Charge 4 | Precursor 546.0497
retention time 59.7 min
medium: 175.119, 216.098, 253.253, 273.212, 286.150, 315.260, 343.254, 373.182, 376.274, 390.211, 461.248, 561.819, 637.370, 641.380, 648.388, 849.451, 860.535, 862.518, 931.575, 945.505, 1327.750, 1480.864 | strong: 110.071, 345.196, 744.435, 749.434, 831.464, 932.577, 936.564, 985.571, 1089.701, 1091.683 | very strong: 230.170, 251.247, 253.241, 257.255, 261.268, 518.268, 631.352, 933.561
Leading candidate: (+229.16)-DPAK(+229.16)DHNNSILGASQR
Conf.: confident
Modified residues: a TMT 6/10/11-plex tag on the N-terminus and a TMT 6/10/11-plex tag on K4 | Elemental formula: C86[13C]8H155N27[15N]2O30 | Theoretical neutral mass: 2180.1704 Da | Mass error: -0.3 ppm | Share of listed intensity explained: 42% | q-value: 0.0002 | Protein match: Uncharacterized protein (MGAL_10B091031, A0A8B6BW23) | Protein's organism: Mytilus galloprovincialis | Residues whose order the peaks leave open: P2-D5, S14-Q15
What each peak is: 110.071 (imm H); 175.119 (y_1); 216.098 (GAS internal); 230.170 (tag ion); 286.150 (y_2-NH3); 345.196 (b_1); 373.182 (y_3-NH3); 390.211 (y_3); 461.248 (y_4); 518.268 (y_5); 561.819 (b_6^2); 631.352 (y_6); 641.380 (PAK(+229.16)D internal); 744.435 (y_7); 831.464 (y_8); 945.505 (y_9); 985.571 (b_5)

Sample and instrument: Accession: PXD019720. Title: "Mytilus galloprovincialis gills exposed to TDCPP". The sample was prepared from Mytilus galloprovincialis. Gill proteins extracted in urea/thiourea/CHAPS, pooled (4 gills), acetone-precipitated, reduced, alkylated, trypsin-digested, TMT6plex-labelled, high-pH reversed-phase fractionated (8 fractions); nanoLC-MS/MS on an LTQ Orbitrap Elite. Sample details: run type: fraction series; material: gills; mixed conditions: control, solvent control (acetone) and TDCPP 10 µg/L at 7 and 28 days; extract: high pH reversed-phase peptide fraction; fraction: fraction 6. Digest: trypsin. Instrument | LTQ Orbitrap Elite.